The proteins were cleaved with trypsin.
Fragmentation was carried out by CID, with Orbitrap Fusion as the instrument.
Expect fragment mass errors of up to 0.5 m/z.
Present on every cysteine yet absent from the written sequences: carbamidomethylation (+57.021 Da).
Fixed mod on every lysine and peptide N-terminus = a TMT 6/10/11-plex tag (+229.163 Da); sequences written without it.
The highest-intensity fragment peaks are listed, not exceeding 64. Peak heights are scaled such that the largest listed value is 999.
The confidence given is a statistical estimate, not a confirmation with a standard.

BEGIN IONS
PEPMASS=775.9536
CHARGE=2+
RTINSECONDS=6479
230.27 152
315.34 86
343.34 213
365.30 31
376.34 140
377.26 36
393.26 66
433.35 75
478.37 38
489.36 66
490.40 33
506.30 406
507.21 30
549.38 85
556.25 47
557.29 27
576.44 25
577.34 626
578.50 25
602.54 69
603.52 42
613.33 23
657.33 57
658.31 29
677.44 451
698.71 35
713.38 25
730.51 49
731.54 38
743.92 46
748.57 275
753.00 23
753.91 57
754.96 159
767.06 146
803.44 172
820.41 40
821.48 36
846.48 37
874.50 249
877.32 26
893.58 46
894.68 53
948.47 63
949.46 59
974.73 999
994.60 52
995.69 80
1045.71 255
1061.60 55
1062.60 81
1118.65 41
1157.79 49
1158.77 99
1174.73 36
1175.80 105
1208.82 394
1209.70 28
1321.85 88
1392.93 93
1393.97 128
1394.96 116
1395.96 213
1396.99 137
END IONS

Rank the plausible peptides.
- IYAPEAPFGK: confident

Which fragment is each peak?
315.34,a1
343.34,b1
376.34,y1
377.26,y1 M+1
433.35,y2
478.37,a2
506.30,b2
507.21,b2 M+1
549.38,a3
577.34,b3
578.50,b3 M+1
677.44,y4
730.51,y5-18
748.57,y5
767.06,precursor-18(2+)
803.44,b5
846.48,a6
874.50,b6
974.73,y7
1045.71,y8
1118.65,b8
1157.79,b9-18
1175.80,b9
1208.82,y9
1209.70,y9 M+1